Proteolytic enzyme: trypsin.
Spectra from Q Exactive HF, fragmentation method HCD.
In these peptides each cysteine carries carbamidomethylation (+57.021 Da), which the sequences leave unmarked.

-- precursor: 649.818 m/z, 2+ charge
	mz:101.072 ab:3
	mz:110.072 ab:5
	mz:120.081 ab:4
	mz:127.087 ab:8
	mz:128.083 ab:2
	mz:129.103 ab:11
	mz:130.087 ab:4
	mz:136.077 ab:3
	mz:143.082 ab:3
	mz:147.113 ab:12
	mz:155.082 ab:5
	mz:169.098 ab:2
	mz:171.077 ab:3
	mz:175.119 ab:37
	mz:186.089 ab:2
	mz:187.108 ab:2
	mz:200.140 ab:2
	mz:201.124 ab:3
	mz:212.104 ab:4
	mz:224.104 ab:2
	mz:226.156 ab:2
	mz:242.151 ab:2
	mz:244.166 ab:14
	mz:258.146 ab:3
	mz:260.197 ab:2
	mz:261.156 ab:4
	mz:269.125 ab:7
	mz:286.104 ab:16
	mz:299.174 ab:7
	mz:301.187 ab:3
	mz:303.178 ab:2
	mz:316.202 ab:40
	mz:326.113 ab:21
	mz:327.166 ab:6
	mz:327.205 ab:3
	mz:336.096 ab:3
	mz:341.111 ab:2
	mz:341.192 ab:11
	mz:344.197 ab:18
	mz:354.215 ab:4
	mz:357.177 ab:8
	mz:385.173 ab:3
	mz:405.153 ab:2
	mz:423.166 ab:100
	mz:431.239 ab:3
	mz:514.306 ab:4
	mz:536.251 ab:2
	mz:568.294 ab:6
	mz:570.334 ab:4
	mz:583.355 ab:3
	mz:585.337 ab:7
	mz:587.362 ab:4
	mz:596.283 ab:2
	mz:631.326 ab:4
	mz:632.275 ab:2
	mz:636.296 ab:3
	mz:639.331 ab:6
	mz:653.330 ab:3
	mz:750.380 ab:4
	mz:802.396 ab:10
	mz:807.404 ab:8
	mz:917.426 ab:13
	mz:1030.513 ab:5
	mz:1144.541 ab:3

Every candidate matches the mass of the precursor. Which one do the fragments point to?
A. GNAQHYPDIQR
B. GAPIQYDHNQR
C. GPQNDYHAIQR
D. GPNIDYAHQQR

D, i.e. GPNIDYAHQQR.

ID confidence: high
Explained peaks:
175.119,y1
303.178,y2
431.239,y3
568.294,y4
639.331,y5
802.396,y6
917.426,y7
1030.513,y8
1144.541,y9
155.082,b2
269.125,b3
127.087,a2
101.072,Q immonium
110.072,H immonium
136.077,Y immonium